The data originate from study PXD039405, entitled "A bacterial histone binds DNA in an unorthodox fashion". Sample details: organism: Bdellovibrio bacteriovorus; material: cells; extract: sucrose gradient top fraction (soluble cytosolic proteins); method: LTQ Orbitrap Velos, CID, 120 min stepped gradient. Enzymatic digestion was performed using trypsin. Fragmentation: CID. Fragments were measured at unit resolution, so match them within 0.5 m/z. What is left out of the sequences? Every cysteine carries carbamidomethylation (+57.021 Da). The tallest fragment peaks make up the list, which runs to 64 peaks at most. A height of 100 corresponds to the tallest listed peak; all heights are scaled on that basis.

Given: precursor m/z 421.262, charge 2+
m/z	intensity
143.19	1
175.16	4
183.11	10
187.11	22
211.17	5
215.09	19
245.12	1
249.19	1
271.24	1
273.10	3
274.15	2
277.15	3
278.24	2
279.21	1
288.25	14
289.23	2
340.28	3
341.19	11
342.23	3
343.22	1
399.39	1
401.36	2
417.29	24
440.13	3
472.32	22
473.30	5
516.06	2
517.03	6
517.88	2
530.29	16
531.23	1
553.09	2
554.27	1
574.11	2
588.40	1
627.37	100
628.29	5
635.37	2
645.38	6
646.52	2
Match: TLPLEIR (confidence 50%) / TIPLEIR (confidence 50%)
These differ only by I and L, which have the same mass.
Observed mass: 840.509 Da
Ions assigned (best match): 175.16 -> y1 | 288.25 -> y2 | 417.29 -> y3 | 530.29 -> y4 | 627.37 -> y5 | 215.09 -> b2 | 187.11 -> a2 | 531.23 -> y4 M+1 | 628.29 -> y5 M+1